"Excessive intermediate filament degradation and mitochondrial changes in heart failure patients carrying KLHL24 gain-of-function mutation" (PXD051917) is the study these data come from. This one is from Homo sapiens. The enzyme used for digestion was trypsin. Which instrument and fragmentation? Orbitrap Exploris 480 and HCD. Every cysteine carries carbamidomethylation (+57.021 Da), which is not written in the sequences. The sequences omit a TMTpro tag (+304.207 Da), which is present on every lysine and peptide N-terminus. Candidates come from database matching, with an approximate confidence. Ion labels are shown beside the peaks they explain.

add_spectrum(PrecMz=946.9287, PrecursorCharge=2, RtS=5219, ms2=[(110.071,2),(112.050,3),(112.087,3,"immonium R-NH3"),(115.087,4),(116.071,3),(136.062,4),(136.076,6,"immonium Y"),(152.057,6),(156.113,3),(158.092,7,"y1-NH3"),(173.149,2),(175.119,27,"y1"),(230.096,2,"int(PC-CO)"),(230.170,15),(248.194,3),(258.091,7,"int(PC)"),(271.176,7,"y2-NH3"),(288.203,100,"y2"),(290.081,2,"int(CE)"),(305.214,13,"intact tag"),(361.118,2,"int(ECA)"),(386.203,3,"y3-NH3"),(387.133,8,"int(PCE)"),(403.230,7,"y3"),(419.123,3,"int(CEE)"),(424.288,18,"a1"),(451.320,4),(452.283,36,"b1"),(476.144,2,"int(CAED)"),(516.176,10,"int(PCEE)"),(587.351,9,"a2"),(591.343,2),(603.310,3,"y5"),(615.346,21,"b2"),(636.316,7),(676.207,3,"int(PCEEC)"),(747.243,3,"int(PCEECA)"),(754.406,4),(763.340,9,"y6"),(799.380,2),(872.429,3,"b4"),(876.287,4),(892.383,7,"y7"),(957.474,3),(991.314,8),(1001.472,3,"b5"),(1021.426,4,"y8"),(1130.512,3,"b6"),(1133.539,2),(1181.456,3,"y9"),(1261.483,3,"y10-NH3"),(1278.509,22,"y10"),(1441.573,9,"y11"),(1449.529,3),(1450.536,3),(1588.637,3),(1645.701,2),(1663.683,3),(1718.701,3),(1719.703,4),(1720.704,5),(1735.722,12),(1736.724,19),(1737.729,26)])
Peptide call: FYPCEECAEDLR (0.99)
Elemental formula: C75[13C]7H122N18[15N]2O27S2; Monoisotopic mass: 1891.8405 Da; Matched intensity: 69%; Backbone bonds with an ion: 10 of 11; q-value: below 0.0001; Source protein: FAD-linked sulfhydryl oxidase ALR (GFER, P55789); Position in protein: 139-150; Observed mass: 1891.843 Da; Order taken from the database: A8-E9